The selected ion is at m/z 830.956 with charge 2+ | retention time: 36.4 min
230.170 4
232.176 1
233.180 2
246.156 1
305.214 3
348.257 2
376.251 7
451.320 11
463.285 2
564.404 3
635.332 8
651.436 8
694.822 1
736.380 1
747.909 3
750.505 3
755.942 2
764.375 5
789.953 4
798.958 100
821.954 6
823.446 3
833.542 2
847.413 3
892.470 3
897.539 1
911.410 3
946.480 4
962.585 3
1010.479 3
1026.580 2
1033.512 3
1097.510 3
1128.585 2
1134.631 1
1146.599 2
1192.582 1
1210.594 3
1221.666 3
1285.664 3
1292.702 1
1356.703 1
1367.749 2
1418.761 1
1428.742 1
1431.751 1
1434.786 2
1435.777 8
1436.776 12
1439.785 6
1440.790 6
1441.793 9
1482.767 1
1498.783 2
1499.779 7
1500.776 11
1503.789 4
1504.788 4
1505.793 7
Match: (tmtpro)-ASGDEM(ox)VSLK(tmtpro), high
PTMs: a TMTpro tag on the N-terminus, oxidation on M6 and a TMTpro tag on K10
Molecular formula: C58[13C]14H123N13[15N]4O24S
Protein match: Heat shock protein HSP 90-alpha (Hsp90aa1, P07901)
Neutral mass: 1659.897 Da
Matched peaks: 451.320 y1 | 564.404 y2 | 651.436 y3 | 750.505 y4 | 897.539 y5 | 1026.580 y6 | 1285.664 y9 | 376.251 b1 | 463.285 b2 | 635.332 b4 | 764.375 b5 | 911.410 b6 | 1010.479 b7 | 1097.510 b8 | 1210.594 b9 | 833.542 y5-64 | 962.585 y6-64 | 1134.631 y8-64 | 1221.666 y9-64 | 847.413 b6-64 | 946.480 b7-64 | 1033.512 b8-64 | 1146.599 b9-64 | 1192.582 b9-18 | 348.257 a1 | 736.380 a5 | 798.958 precursor-64(2+) | 821.954 precursor-18(2+) | 305.214 whole tag

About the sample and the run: The biological material was derived from Mus musculus. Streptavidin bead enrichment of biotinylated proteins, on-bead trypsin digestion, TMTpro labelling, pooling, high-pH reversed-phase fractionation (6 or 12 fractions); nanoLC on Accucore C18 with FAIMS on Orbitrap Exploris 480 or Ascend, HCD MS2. Conditions of this sample: extract: streptavidin-enriched biotinylated proteins; fraction: fraction 4. Protease: trypsin. These are HCD spectra.